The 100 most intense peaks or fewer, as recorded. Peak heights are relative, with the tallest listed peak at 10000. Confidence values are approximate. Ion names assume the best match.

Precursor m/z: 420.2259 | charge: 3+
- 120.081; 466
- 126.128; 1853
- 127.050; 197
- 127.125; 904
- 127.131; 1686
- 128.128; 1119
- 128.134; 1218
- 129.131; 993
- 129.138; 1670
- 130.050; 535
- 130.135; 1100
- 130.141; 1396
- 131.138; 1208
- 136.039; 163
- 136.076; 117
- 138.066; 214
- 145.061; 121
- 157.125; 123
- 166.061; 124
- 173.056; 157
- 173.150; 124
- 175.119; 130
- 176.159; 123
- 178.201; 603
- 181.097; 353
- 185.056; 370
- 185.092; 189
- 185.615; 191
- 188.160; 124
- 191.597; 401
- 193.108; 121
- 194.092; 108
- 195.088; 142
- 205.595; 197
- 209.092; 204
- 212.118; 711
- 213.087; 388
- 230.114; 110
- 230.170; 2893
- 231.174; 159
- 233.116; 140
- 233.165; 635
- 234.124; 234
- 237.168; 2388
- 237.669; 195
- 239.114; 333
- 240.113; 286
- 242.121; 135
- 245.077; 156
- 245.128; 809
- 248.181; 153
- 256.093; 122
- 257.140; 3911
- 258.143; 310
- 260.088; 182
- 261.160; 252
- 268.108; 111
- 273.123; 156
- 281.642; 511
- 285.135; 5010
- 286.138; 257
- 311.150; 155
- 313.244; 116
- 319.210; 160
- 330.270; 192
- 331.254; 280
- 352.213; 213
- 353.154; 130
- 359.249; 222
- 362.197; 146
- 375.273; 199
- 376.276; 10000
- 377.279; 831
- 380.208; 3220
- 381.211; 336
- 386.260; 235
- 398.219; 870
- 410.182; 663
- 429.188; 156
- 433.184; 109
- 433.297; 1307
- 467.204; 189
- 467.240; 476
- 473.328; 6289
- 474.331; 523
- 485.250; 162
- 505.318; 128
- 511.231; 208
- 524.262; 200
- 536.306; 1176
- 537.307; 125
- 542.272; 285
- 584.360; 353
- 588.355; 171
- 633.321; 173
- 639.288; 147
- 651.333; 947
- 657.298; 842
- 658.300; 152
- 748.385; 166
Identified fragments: 376.28 [y1], 473.33 [y2], 237.17 [y2^2], 285.14 [b2], 398.22 [b3], 485.25 [b4], 542.27 [b5], 657.30 [b6], 359.25 [y1-17], 584.36 [y3-18], 380.21 [b3-18], 467.24 [b4-18], 234.12 [b4-18^2], 524.26 [b5-18], 639.29 [b6-18], 257.14 [a2], 127.05 [internal SG-18], 145.06 [internal SG], 173.06 [internal GD], 233.17 [internal FI-28], 245.08 [internal DE], 258.14 [internal ISG], 260.09 [internal SGD], 261.16 [internal FI], 120.08 [imm. F], 230.17 [cleaved tag], 126.13 [tag reporter], 127.13 [tag reporter], 127.13 [tag reporter], 128.13 [tag reporter], 128.13 [tag reporter], 129.13 [tag reporter], 129.14 [tag reporter], 130.14 [tag reporter], 130.14 [tag reporter], 131.14 [tag reporter], 231.17 [cleaved tag 13C], 237.67 [y2^2 13C], 286.14 [b2 13C], 377.28 [y1 13C], 381.21 [b3-18 13C], 474.33 [y2 13C], 658.30 [b6 13C]
Matches:
  HFISGDEPK[+229.1629], almost certain, 99%
Modified residues: a TMT 6/10/11-plex tag on K9; Calculated monoisotopic mass: 1257.6556 Da; Precursor error: +0.2 ppm; Backbone bonds with an ion: 7 of 8; Protein: 2',3'-cyclic-nucleotide 3'-phosphodiesterase (Cnp, P16330); Taxon: Mus musculus; Measured neutral mass: 1257.656 Da; Order taken from the database: H1-F2

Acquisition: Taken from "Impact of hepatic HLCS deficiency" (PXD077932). Taxonomy: Mus musculus. Conditions of this sample: run type: fraction series; material: liver; genotype: Hlcs floxed; time: 24 h fasted; tmt mix: eGFP-injected control and iCre-injected Hlcs liver knockout; fraction: 10. Enzyme used for proteolysis: trypsin. Fragmentation by HCD; spectra measured on Orbitrap Fusion Lumos.